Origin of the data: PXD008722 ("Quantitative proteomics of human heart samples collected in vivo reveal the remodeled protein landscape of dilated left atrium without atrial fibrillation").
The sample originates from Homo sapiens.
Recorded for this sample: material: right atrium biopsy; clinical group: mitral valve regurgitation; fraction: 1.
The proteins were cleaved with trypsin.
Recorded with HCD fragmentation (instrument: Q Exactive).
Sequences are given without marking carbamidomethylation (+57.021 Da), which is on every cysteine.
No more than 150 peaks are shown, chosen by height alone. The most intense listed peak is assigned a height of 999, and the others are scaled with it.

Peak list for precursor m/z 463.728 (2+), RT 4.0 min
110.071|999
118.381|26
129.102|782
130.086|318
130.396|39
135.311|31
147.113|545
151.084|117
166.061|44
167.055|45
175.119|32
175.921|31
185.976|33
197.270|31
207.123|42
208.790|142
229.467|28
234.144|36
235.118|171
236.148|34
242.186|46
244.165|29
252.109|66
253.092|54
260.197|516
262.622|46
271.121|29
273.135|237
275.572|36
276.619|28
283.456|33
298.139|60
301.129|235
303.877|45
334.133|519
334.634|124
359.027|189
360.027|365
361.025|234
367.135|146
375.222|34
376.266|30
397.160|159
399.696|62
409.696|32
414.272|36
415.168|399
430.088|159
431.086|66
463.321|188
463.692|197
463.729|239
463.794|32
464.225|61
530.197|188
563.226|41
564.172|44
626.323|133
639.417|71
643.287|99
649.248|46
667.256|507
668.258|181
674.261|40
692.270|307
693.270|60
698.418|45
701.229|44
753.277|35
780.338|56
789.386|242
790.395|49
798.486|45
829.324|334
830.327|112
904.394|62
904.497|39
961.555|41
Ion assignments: y1 +K at 147.113; y2 +L at 260.197; y3 +D at 375.222; y5 +NH at 626.323; y6 +Y at 789.386; b2 +HY at 301.129; b3 +N at 415.168; b4^2 +H at 276.619; b5 +D at 667.256; b5^2 at 334.133; b6 +L at 780.338; y1-18 at 129.102; y1-17 at 130.086; y2-18 at 242.186; b3-18 at 397.160; b5-18 at 649.248; a2 at 273.135; prec^2 at 463.729; int NH at 252.109; int HD at 253.092; int NHD at 367.135; int YNHD at 530.197; Imm-H at 110.071; b5^2+i at 334.634; b5+i at 668.258; y6+i at 790.395
Rank 1: HYNHDLK
How sure: 99%
PTMs: none
Explained intensity: 62%
Bonds covered: 6 of 6
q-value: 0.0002
Taxon: Homo sapiens
Measured neutral mass: 925.441 Da